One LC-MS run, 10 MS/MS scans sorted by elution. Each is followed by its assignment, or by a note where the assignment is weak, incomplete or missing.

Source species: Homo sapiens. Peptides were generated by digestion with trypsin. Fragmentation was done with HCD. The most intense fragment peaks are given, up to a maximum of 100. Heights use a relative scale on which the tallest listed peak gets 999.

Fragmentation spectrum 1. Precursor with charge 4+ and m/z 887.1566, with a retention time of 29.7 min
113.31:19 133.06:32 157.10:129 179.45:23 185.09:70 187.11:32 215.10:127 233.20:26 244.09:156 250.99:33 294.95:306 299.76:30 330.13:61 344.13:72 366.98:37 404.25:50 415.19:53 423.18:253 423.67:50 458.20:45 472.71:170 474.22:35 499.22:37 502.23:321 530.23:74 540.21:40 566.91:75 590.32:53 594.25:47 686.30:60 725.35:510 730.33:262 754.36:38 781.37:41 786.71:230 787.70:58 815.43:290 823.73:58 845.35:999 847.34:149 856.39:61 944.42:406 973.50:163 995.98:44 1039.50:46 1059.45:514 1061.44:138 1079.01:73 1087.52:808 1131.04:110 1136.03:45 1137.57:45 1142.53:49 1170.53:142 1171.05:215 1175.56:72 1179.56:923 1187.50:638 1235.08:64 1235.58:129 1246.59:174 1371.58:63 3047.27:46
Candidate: REESPMDVDQPSPSAQDTQSIASDGTPQGEKEK isolated at M+1
Match confidence: high, 90%
Peak assignments: 404.25 y_3; 590.32 y_5; 815.43 y_7; 973.50 y_9; 1175.56 y_11; 1246.59 y_12; 1087.52 y_21²⁺; 725.35 y_21³⁺; 1131.04 y_22²⁺; 754.36 y_22³⁺; 1179.56 y_23²⁺; 786.71 y_23³⁺; 415.19 b_3; 502.23 b_4; 730.33 b_6; 845.35 b_7; 423.18 b_7²⁺; 944.42 b_8; 472.71 b_8²⁺; 1059.45 b_9; 530.23 b_9²⁺; 1187.50 b_10; 594.25 b_10²⁺; 1371.58 b_12; 686.30 b_12²⁺; 1079.01 y_21-NH3²⁺; 1171.05 y_23-NH3²⁺; 1235.08 y_24-NH3²⁺; 157.10 int. SP-CO; 185.09 int. SP; 187.11 int. DV-CO; 215.10 int. DV; 244.09 int. DQ; 330.13 int. DVD; 344.13 int. PMD; 1235.58 y_24-NH3²⁺ 13C

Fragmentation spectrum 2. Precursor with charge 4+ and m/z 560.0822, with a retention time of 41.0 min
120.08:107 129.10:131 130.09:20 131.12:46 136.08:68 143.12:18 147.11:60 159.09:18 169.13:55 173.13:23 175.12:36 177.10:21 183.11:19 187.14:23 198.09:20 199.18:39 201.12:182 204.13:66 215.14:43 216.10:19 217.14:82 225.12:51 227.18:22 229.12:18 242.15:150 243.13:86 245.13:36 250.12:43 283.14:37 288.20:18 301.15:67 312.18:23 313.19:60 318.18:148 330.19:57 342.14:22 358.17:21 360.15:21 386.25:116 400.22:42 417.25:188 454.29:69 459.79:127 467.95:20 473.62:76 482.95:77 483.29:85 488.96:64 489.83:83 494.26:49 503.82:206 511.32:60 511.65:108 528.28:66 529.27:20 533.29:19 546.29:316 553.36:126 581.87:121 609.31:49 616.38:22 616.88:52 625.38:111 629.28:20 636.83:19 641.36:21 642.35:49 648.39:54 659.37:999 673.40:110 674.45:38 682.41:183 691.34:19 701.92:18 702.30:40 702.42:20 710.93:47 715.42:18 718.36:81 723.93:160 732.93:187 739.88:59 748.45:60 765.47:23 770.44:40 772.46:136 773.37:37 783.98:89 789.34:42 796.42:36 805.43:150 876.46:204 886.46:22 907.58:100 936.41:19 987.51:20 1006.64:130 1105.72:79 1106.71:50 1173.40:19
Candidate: IKDRLPLAVVGSNTIIEVNGK isolated at M+1
Match confidence: high, 90%
Peak assignments: 147.11 y_1; 204.13 y_2; 318.18 y_3; 417.25 y_4; 546.29 y_5; 659.37 y_6; 330.19 y_6²⁺; 772.46 y_7; 907.58 b_8; 454.29 b_8²⁺; 1006.64 b_9; 503.82 b_9²⁺; 553.36 b_10²⁺; 581.87 b_11²⁺; 625.38 b_12²⁺; 682.41 b_13²⁺; 732.93 b_14²⁺; 488.96 b_14³⁺; 129.10 y_1-H2O; 130.09 y_1-NH3; 301.15 y_3-NH3; 400.22 y_4-NH3; 528.28 y_5-H2O; 641.36 y_6-H2O; 642.35 y_6-NH3; 616.38 b_12-H2O²⁺; 616.88 b_12-NH3²⁺; 673.40 b_13-H2O²⁺; 723.93 b_14-H2O²⁺; 187.14 int. TI-CO; 198.09 int. NT-H2O; 199.18 int. II-CO; 201.12 int. EV-CO; 215.14 int. TI; 216.10 int. NT; 225.12 int. IE-H2O; 227.18 int. II; 229.12 int. EV; 243.13 int. IE; 358.17 int. VGSN; 360.15 int. GSNT

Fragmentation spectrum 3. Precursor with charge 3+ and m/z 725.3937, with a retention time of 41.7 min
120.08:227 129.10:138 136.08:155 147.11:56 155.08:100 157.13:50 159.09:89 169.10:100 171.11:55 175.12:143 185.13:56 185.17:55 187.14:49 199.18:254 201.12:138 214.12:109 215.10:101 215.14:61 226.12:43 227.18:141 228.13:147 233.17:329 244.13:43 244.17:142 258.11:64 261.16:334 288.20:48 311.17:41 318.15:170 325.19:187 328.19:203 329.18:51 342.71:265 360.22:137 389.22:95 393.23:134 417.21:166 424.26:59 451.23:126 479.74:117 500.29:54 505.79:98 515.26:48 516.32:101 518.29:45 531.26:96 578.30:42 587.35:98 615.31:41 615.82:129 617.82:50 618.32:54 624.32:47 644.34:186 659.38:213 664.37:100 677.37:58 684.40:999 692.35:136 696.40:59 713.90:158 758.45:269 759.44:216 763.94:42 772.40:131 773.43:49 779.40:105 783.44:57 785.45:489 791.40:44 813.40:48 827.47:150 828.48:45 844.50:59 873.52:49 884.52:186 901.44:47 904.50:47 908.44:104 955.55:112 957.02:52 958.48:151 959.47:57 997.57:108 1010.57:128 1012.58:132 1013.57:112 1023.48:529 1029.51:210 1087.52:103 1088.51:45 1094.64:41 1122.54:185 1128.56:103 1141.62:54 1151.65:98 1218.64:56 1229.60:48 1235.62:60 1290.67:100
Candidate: FLPGYVGGIQEGAVTPAGVVNK isolated at M+1
Match confidence: high, 90%
Peak assignments: 147.11 y_1; 360.22 y_3; 516.32 y_5; 587.35 y_6; 684.40 y_7; 342.71 y_7²⁺; 785.45 y_8; 393.23 y_8²⁺; 884.52 y_9; 955.55 y_10; 1012.58 y_11; 1141.62 y_12; 957.02 y_20²⁺; 261.16 b_2; 578.30 b_5; 677.37 b_6; 791.40 b_8; 904.50 b_9; 129.10 y_1-H2O; 244.13 y_2-NH3; 233.17 a_2; 214.12 int. VGG; 226.12 int. PAG; 228.13 int. GGI; 258.11 int. EGA; 318.15 int. PGY; 325.19 int. PAGV; 329.18 int. GAVT; 417.21 int. PGYV; 424.26 int. PAGVV; 531.26 int. PGYVGG; 120.08 imm(F); 136.08 imm(Y)

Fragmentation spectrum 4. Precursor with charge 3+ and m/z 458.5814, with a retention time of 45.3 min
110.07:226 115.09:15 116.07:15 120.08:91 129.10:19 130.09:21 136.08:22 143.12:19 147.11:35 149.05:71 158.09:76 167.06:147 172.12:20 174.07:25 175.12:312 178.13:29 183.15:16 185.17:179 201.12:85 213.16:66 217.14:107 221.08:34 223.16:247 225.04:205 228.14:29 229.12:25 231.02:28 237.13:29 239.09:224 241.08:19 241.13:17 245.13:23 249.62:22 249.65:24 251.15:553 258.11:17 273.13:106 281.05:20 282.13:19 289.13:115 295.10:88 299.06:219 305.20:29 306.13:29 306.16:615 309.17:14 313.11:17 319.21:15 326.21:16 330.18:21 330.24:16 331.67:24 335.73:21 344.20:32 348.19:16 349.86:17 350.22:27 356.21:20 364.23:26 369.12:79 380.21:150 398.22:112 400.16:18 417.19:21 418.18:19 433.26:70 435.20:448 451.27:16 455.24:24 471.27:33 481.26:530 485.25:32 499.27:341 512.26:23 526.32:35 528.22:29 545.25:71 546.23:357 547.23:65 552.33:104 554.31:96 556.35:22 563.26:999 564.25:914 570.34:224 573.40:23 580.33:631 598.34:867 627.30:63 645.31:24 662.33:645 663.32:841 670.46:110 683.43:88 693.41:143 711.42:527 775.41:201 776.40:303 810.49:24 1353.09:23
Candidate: HLFTVLVQEMR isolated at M+1
Match confidence: high, 90%
Peak assignments: 175.12 y_1; 306.16 y_2; 435.20 y_3; 563.26 y_4; 282.13 y_4²⁺; 662.33 y_5; 331.67 y_5²⁺; 775.41 y_6; 251.15 b_2; 398.22 b_3; 499.27 b_4; 598.34 b_5; 711.42 b_6; 356.21 b_6²⁺; 810.49 b_7; 158.09 y_1-NH3; 289.13 y_2-NH3; 417.19 y_3-H2O; 418.18 y_3-NH3; 545.25 y_4-H2O; 546.23 y_4-NH3; 273.13 y_4-H2O²⁺; 380.21 b_3-H2O; 481.26 b_4-H2O; 241.13 b_4-H2O²⁺; 580.33 b_5-H2O; 693.41 b_6-H2O; 223.16 a_2; 471.27 a_4; 570.34 a_5; 683.43 a_6; 185.17 int. VL-CO; 201.12 int. TV; 213.16 int. VL; 228.14 int. VQ; 258.11 int. QE; 330.18 int. FTV-H2O; 348.19 int. FTV; 110.07 imm(H); 120.08 imm(F)

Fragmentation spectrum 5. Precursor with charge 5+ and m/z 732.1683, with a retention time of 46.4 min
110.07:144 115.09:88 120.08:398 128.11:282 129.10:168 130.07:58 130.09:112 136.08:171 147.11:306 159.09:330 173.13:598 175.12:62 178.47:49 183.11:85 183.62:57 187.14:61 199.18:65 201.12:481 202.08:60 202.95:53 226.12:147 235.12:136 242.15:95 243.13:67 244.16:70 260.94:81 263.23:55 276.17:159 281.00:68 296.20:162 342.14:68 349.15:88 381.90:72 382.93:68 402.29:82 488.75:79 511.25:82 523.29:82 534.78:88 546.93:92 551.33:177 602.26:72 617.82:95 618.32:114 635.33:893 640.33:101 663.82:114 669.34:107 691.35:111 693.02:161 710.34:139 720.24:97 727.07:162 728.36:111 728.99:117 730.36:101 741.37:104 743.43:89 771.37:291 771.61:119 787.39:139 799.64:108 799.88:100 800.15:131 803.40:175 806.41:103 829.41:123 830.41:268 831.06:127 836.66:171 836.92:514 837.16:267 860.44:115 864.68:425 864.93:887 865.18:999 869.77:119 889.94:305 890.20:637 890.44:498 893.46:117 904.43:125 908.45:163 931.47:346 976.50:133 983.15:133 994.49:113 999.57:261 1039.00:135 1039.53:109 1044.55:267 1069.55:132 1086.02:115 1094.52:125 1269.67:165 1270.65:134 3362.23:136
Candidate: VTLFLHNNEVFHEPHIADSWPQLQDHFSAVK isolated at M+1
Match confidence: low, 45%
Alternative assignments: VTLFLHN[Deamidated]NEVFHEPHIADSWPQLQDHFSAVK (very low, 20%); VTLFLHNN[Deamidated]EVFHEPHIADSWPQLQDHFSAVK (very low, 20%)
Peak assignments (first sequence): 147.11 y_1; 276.17 y_5²⁺; 803.40 y_7; 931.47 y_8; 1044.55 y_9; 1269.67 y_11; 635.33 y_11²⁺; 829.41 y_14²⁺; 864.93 y_15²⁺; 830.41 y_21³⁺; 201.12 b_2; 534.78 b_9²⁺; 129.10 y_1-H2O; 130.09 y_1-NH3; 1094.52 y_19-NH3²⁺; 183.11 b_2-H2O; 296.20 b_3-H2O; 173.13 a_2; 110.07 imm(H); 120.08 imm(F); 159.09 imm(W)

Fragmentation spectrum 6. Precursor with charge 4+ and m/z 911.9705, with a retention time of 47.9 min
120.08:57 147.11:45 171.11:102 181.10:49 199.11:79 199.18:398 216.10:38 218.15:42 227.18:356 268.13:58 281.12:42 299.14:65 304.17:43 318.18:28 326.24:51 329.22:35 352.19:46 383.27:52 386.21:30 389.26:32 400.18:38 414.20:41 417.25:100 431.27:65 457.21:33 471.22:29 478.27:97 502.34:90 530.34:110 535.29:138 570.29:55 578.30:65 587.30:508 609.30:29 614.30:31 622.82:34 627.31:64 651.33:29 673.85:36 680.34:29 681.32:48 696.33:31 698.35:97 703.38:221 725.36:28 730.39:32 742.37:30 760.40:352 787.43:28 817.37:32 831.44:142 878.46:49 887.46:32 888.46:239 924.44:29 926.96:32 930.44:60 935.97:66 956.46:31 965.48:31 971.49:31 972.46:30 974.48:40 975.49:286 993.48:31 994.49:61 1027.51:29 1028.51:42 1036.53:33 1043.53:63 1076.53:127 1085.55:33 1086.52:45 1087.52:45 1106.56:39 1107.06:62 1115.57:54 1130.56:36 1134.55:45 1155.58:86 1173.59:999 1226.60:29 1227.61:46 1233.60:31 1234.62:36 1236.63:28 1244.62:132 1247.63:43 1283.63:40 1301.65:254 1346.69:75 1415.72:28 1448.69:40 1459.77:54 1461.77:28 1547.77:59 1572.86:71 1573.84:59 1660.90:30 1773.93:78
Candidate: LIVGFPTYGHNFILSNPSNTGIGAPTSGAGPAGPYAK isolated at M+1
Match confidence: high, 85%
Alternative assignments: anything else (very low, 15%)
Peak assignments: 147.11 y_1; 218.15 y_2; 478.27 y_4; 535.29 y_5; 703.38 y_7; 352.19 y_7²⁺; 760.40 y_8; 831.44 y_9; 888.46 y_10; 975.49 y_11; 1076.53 y_12; 1173.59 y_13; 587.30 y_13²⁺; 1244.62 y_14; 622.82 y_14²⁺; 1301.65 y_15; 651.33 y_15²⁺; 935.97 y_21²⁺; 227.18 b_2; 326.24 b_3; 383.27 b_4; 530.34 b_5; 1346.69 b_12; 673.85 b_12²⁺; 1459.77 b_13; 730.39 b_13²⁺; 1572.86 b_14; 1773.93 b_16; 1036.53 b_19²⁺; 1115.57 b_21²⁺; 1155.58 y_13-H2O; 578.30 y_13-H2O²⁺; 1227.61 y_14-NH3; 614.30 y_14-NH3²⁺; 1283.63 y_15-H2O; 926.96 y_21-H2O²⁺; 1027.51 y_23-H2O²⁺; 878.46 b_16-H2O²⁺; 1106.56 b_21-H2O²⁺; 1107.06 b_21-NH3²⁺; 199.18 a_2; 502.34 a_5; 171.11 int. GI; 181.10 int. PT-H2O; 199.11 int. PT; 216.10 int. NT; 281.12 int. SNP-H2O; 299.14 int. SNP; 304.17 int. VGF; 386.21 int. NTGI; 400.18 int. PSNT; 414.20 int. PTSGA; 417.25 int. IVGF; 457.21 int. PSNTG; 471.22 int. PTSGAG; 570.29 int. PSNTGI; 120.08 imm(F)

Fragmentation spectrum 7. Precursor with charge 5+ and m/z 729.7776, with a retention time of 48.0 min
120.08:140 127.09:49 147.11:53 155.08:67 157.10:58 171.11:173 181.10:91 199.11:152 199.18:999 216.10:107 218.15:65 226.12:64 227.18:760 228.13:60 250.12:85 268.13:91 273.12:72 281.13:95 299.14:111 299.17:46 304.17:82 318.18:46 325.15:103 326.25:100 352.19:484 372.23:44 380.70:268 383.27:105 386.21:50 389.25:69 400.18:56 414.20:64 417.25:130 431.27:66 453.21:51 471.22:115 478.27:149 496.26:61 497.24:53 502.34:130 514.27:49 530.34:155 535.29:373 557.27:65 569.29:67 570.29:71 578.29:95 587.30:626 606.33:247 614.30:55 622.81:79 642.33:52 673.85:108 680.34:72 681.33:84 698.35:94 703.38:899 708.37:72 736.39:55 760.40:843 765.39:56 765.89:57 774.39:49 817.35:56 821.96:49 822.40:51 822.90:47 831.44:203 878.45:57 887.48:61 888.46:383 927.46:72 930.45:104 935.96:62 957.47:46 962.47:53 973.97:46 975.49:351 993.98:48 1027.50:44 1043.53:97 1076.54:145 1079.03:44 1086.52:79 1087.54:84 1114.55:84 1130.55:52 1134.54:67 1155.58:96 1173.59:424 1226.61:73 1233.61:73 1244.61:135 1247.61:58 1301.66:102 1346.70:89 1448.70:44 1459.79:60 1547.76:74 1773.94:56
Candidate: LIVGFPTYGHNFILSNPSNTGIGAPTSGAGPAGPYAK isolated at M+1
Match confidence: high, 85%
Alternative assignments: anything else (very low, 15%)
Peak assignments: 147.11 y_1; 218.15 y_2; 478.27 y_4; 535.29 y_5; 606.33 y_6; 703.38 y_7; 352.19 y_7²⁺; 760.40 y_8; 380.70 y_8²⁺; 831.44 y_9; 888.46 y_10; 975.49 y_11; 1076.54 y_12; 1173.59 y_13; 587.30 y_13²⁺; 622.81 y_14²⁺; 1301.66 y_15; 736.39 y_17²⁺; 935.96 y_21²⁺; 227.18 b_2; 326.25 b_3; 383.27 b_4; 530.34 b_5; 1346.70 b_12; 673.85 b_12²⁺; 1459.79 b_13; 1773.94 b_16; 887.48 b_16²⁺; 957.47 y_11-H2O; 1155.58 y_13-H2O; 578.29 y_13-H2O²⁺; 1226.61 y_14-H2O; 614.30 y_14-NH3²⁺; 642.33 y_15-H2O²⁺; 927.46 y_21-NH3²⁺; 1027.50 y_23-H2O²⁺; 199.18 a_2; 502.34 a_5; 127.09 int. GP-CO; 155.08 int. GP; 157.10 int. VG; 171.11 int. GI; 181.10 int. PT-H2O; 199.11 int. PT; 216.10 int. NT; 226.12 int. GAP; 228.13 int. GIG; 273.12 int. NTG; 281.13 int. SNP-H2O; 299.14 int. SNP; 299.17 int. GIGA; 304.17 int. VGF; 386.21 int. NTGI; 414.20 int. PTSGA; 417.25 int. IVGF; 471.22 int. PTSGAG; 557.27 int. PAGPYA; 570.29 int. PSNTGI; 120.08 imm(F)

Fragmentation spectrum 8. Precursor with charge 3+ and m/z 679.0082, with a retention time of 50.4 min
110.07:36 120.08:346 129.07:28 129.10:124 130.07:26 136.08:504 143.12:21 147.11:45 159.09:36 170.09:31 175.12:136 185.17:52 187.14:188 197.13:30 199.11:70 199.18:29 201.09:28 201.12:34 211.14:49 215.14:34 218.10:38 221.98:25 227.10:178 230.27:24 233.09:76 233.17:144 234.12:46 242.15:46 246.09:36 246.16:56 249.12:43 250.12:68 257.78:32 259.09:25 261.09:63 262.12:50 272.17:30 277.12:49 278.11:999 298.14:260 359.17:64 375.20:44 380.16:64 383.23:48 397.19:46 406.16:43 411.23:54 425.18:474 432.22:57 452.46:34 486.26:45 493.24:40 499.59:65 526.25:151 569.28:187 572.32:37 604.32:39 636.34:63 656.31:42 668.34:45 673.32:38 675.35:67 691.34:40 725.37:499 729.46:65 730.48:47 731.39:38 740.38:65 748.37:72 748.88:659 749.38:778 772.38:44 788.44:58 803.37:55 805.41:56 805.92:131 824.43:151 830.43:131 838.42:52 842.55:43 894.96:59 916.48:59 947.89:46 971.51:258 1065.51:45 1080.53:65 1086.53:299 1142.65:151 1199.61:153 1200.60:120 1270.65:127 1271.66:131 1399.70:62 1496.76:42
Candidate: YNFLPEALDFVGVHQER isolated at M+1
Match confidence: high, 90%
Peak assignments: 175.12 y_1; 432.22 y_3; 569.28 y_4; 668.34 y_5; 725.37 y_6; 824.43 y_7; 971.51 y_8; 486.26 y_8²⁺; 1086.53 y_9; 1199.61 y_10; 1270.65 y_11; 1399.70 y_12; 1496.76 y_13; 748.88 y_13²⁺; 805.41 y_14²⁺; 278.11 b_2; 425.18 b_3; 691.34 y_12-H2O²⁺; 740.38 y_13-NH3²⁺; 261.09 b_2-NH3; 250.12 a_2; 397.19 a_3; 199.11 int. PE-CO; 201.09 int. EA; 211.14 int. LP; 227.10 int. PE; 234.12 int. NF-CO; 262.12 int. NF; 298.14 int. PEA; 375.20 int. NFL; 411.23 int. LPEA; 526.25 int. PEALD; 673.32 int. PEALDF; 110.07 imm(H); 120.08 imm(F); 136.08 imm(Y); 749.38 y_13²⁺ 13C; 805.92 y_14²⁺ 13C

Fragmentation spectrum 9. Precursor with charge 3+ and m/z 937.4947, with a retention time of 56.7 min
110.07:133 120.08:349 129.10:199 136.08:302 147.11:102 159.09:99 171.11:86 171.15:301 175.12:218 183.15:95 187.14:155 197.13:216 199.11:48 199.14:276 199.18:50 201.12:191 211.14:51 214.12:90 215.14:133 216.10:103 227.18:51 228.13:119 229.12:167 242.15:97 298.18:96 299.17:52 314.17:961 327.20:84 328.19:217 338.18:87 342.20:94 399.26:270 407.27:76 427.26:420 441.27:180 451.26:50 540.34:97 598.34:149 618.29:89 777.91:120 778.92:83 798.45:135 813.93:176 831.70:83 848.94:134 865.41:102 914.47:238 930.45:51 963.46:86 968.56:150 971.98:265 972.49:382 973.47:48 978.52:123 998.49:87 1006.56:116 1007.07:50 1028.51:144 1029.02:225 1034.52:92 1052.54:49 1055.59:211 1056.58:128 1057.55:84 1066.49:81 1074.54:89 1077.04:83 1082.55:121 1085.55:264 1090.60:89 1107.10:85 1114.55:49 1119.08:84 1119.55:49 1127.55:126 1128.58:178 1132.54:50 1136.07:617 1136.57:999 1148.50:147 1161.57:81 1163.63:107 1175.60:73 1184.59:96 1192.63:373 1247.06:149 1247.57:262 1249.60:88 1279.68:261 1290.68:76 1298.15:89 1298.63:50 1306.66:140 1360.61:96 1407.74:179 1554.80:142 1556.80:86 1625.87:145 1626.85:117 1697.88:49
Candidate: VVDLITNLDMAAFQSHSGLSIFIYR
Match confidence: very high, 99%
Peak assignments: 175.12 y_1; 338.18 y_2; 451.26 y_3; 598.34 y_4; 798.45 y_6; 968.56 y_8; 1055.59 y_9; 1279.68 y_11; 1407.74 y_12; 1554.80 y_13; 777.91 y_13²⁺; 848.94 y_15²⁺; 914.47 y_16²⁺; 971.98 y_17²⁺; 1028.51 y_18²⁺; 1085.55 y_19²⁺; 1136.07 y_20²⁺; 1306.66 y_23²⁺; 199.14 b_2; 314.17 b_3; 427.26 b_4; 540.34 b_5; 963.46 y_17-NH3²⁺; 1127.55 y_20-NH3²⁺; 1298.15 y_23-NH3²⁺; 171.15 a_2; 399.26 a_4; 171.11 int. GL; 187.14 int. IT-CO; 197.13 int. IT-H2O; 199.18 int. LI-CO; 201.12 int. LS; 215.14 int. IT; 216.10 int. TN; 227.18 int. LI; 228.13 int. NL; 229.12 int. DL; 328.19 int. VDL; 342.20 int. DLI; 441.27 int. VDLI; 110.07 imm(H); 120.08 imm(F); 136.08 imm(Y); 972.49 y_17²⁺ 13C; 1029.02 y_18²⁺ 13C; 1136.57 y_20²⁺ 13C

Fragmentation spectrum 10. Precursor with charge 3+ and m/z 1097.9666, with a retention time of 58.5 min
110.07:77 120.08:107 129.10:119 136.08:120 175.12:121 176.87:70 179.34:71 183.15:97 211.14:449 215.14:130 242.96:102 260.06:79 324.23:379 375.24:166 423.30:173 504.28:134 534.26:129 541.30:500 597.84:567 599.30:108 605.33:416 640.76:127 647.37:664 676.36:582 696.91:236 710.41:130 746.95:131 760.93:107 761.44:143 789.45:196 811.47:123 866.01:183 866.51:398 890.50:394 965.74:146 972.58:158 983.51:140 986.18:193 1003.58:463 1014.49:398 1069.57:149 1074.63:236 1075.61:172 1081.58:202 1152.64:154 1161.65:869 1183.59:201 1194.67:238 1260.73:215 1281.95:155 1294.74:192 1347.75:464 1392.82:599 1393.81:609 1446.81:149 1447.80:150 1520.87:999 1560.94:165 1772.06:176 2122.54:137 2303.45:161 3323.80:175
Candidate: [Acetyl]-KGGISNILEELVVQPLLVSVSALTLATETVR
Match confidence: very high, 99%
Peak assignments: 175.12 y_1; 375.24 y_3; 504.28 y_4; 605.33 y_5; 676.36 y_6; 789.45 y_7; 890.50 y_8; 1003.58 y_9; 1074.63 y_10; 1161.65 y_11; 1260.73 y_12; 1347.75 y_13; 1446.81 y_14; 1447.80 y_27²⁺; 599.30 b_6; 324.23 int. PLL; 423.30 int. PLLV